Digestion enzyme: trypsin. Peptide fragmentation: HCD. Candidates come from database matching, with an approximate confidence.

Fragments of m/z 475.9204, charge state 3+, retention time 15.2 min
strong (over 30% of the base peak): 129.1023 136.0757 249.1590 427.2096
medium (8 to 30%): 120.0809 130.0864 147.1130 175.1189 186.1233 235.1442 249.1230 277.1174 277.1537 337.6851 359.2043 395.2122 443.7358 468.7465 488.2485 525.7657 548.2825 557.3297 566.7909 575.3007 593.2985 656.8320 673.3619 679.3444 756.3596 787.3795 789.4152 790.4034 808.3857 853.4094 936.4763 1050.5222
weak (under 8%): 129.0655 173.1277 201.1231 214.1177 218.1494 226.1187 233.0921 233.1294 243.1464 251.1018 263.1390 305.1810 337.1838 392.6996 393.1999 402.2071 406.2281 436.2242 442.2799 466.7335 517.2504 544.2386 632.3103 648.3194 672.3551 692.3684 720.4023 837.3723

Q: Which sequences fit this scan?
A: IYVNKEC(cam)LTSAK
Confidence: 99%

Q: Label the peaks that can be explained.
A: y1-H2O 129.1023; y1-NH3 130.0864; imm Y 136.0757; y1 147.1130; VN-CO internal 186.1233; y2-NH3 201.1231; VN internal 214.1177; y2 218.1494; YV-CO internal 235.1442; NK internal 243.1464; a2 249.1590; YV internal 263.1390; b2 277.1537; y3 305.1810; y4 406.2281; y8(2+) 468.7465; y9-NH3(2+) 517.2504; y9(2+) 525.7657; y10-NH3(2+) 566.7909; y10(2+) 575.3007; y11-NH3(2+) 648.3194; y11(2+) 656.8320; y6 679.3444; y7 808.3857; y8 936.4763; y9 1050.5222

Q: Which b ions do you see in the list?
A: b2.

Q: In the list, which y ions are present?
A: y1, y2, y3, y4, y6, y7, y8, y9, y10 and y11.

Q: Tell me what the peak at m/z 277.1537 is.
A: The signal at m/z 277.1537 corresponds to b2, namely the first 2 residues (IY), charge 1+.